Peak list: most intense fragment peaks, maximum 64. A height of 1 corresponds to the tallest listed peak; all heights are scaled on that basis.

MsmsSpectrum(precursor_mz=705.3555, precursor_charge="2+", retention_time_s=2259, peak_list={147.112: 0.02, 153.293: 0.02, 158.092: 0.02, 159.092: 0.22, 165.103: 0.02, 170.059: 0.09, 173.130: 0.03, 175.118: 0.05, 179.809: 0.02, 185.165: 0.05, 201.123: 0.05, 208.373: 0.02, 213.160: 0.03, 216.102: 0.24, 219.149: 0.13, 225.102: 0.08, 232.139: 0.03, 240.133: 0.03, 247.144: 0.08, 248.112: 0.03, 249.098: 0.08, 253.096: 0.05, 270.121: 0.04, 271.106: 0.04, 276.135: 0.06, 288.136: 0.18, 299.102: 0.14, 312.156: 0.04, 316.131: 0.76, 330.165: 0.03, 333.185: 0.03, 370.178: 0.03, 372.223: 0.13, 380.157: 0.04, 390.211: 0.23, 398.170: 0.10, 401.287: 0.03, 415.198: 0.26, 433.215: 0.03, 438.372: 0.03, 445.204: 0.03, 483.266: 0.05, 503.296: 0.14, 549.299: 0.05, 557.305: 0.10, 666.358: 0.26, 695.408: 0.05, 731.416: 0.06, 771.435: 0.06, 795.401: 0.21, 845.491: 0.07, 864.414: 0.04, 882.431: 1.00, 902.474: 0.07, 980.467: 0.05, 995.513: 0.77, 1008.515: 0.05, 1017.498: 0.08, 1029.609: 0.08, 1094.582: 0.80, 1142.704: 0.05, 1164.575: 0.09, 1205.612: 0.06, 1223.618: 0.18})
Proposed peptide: WEVISEYIGTGR
Estimated probability: 0.99
Calculated monoisotopic mass: 1408.6987 Da
Cleavages seen: 11 of 11
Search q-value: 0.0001
Neutral mass: 1408.696 Da
Residues the ladder does not order: none
Fragment annotation: [(175.118, "y1"), (232.139, "y2"), (333.185, "y3"), (390.211, "y4"), (503.296, "y5"), (666.358, "y6"), (795.401, "y7"), (882.431, "y8"), (995.513, "y9"), (1094.582, "y10"), (1223.618, "y11"), (316.131, "b2"), (415.198, "b3"), (158.092, "y1-NH3"), (864.414, "y8-H2O"), (433.215, "y8-NH3^2+"), (1205.612, "y11-H2O"), (288.136, "a2"), (173.130, "int IS-CO"), (185.165, "int VI-CO"), (201.123, "int IS"), (213.160, "int VI"), (312.156, "int ISE-H2O"), (330.165, "int ISE"), (159.092, "imm(W)")]

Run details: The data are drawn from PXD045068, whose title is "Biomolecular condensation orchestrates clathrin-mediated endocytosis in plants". Source species: Arabidopsis thaliana. Experimental condition: strain: PSB-D; material: cell suspension culture. Proteolytic enzyme: trypsin. MS used: Q Exactive.